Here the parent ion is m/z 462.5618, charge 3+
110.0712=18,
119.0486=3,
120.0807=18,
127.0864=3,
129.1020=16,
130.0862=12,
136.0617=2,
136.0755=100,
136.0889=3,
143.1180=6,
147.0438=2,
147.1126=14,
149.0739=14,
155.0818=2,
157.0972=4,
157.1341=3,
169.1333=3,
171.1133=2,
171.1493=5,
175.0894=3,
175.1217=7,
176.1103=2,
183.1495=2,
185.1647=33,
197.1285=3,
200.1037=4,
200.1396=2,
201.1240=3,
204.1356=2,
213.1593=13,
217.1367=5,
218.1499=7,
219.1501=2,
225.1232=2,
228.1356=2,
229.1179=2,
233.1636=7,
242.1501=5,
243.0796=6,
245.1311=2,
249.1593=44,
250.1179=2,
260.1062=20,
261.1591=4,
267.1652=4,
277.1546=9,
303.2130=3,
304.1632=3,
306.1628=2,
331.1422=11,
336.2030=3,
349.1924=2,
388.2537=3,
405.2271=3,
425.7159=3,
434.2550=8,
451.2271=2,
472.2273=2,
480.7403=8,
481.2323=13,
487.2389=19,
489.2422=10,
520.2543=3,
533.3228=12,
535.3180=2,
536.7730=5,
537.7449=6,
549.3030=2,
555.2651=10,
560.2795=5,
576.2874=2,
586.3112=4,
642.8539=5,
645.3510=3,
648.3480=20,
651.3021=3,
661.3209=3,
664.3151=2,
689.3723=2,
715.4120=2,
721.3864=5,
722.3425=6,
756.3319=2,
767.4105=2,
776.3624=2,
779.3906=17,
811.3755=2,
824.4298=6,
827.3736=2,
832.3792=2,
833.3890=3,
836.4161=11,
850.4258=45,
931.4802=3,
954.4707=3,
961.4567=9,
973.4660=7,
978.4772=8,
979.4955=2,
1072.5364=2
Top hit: YIMQAMDVMRK
Reliability: firm, 99%
Chemical formula: C59H100N16O16S3
Error: -2.1 ppm
Explained intensity: 52%
Neutral mass: 1384.664 Da
Order not shown by the fragments: Y1-I2
Peaks accounted for:
136.0755  imm Y
850.4258  y7
249.1593  a2
260.1062  internal-MQ
648.3480  y5
779.3906  y6
129.1020  y1-H2O
147.1126  y1
481.2323  y8-NH3++
533.3228  y4
130.0862  y1-NH3
331.1422  internal-MQA
555.2651  y9++
277.1546  b2
961.4567  y8-NH3
978.4772  y8
434.2550  y3
480.7403  y8-H2O++
217.1367  internal-IM-CO
267.1652  y4++
200.1037  internal-QA
303.2130  y2
425.7159  y7++
245.1311  internal-IM
Probable co-eluting peptide: VLVVHDGFEGLAK, 3+, precursor 461.93. Ions: b2 213.1593, y2 218.1499, y4 388.2537, y7 721.3864, y8 836.4161, y9 973.4660, y10 1072.5364

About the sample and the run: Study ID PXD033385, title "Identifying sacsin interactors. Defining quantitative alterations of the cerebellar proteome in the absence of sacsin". The study's record names Homo sapiens and Mus musculus. Sample details: strain: C57BL/6; material: cerebellum; genotype: Sacs knockout; extract: whole tissue lysate (8 M urea); method: Orbitrap Exploris 480. Digest: trypsin. The fragments were produced by HCD.